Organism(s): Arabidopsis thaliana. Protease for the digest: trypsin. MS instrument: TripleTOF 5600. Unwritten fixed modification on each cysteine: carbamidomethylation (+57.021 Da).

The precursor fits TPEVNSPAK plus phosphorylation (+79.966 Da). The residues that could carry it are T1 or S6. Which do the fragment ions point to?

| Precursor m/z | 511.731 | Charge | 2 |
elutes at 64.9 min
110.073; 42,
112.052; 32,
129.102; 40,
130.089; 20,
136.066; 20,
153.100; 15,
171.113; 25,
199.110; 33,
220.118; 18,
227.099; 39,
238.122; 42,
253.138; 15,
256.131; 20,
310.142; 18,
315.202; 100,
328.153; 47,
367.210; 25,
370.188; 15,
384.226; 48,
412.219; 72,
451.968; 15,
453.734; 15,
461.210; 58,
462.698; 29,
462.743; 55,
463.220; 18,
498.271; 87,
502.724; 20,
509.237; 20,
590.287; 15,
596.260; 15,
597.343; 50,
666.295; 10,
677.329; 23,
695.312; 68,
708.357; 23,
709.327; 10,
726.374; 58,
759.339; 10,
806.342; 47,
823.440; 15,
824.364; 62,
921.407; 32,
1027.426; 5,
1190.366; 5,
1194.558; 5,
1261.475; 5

The fragment evidence, y8²⁺ at 461.210, y6 at 695.312 and y7 at 824.364, agrees with S6 but not with T1. So it is S6: TPEVNS(+79.97)PAK.

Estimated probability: 99%
What each peak is: 129.102 is y1-H2O, 130.089 is y1-NH3, 171.113 is a2, 199.110 is b2, 310.142 is b3-H2O, 315.202 is y3, 328.153 is b3, 384.226 is y4-H3PO4, 412.219 is y8-H3PO4²⁺, 461.210 is y8²⁺, 462.743 is precursor-H3PO4²⁺, 498.271 is y5-H3PO4, 502.724 is precursor-H2O²⁺, 597.343 is y6-H3PO4, 695.312 is y6, 726.374 is y7-H3PO4, 806.342 is y7-H2O, 823.440 is y8-H3PO4, 824.364 is y7, 921.407 is y8